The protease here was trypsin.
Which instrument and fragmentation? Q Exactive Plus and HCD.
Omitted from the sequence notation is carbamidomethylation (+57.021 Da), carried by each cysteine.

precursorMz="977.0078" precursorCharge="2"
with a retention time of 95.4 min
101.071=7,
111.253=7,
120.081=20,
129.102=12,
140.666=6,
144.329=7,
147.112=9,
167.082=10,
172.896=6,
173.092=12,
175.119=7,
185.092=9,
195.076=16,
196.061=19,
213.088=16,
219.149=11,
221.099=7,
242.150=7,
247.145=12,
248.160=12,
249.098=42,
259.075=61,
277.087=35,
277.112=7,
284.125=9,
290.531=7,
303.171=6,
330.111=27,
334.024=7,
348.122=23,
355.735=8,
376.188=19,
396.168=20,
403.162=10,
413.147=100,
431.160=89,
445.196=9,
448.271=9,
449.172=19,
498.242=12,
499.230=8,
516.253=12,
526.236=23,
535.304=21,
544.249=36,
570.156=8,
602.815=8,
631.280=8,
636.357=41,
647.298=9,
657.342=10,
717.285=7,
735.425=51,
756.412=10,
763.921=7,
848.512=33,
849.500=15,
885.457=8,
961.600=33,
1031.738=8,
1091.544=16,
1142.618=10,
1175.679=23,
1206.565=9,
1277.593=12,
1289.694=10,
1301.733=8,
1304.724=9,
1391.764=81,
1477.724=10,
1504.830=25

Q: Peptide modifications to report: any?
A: Yes, the peptide is modified: oxidation on M2.

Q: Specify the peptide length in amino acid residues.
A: The peptide has 18 residues.

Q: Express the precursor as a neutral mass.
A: Result 1952.001 Da; calc: (m/z − 1.00728) × 2.

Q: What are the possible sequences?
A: EM(ox)ATISEDVIIVTSSLTK
Confidence in the match: confident
Not ruled out: -

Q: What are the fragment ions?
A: 147.11 [y_1], 248.16 [y_2], 448.27 [y_4], 535.30 [y_5], 636.36 [y_6], 735.43 [y_7], 848.51 [y_8], 961.60 [y_9], 1175.68 [y_11], 1304.72 [y_12], 1391.76 [y_13], 1504.83 [y_14], 277.09 [b_2], 348.12 [b_3], 449.17 [b_4], 129.10 [y_1-H2O], 213.09 [b_2-CH4SO], 259.08 [b_2-H2O], 284.13 [b_3-CH4SO], 330.11 [b_3-H2O], 431.16 [b_4-H2O], 544.25 [b_5-H2O], 631.28 [b_6-H2O], 173.09 [AT internal], 445.20 [ISED internal]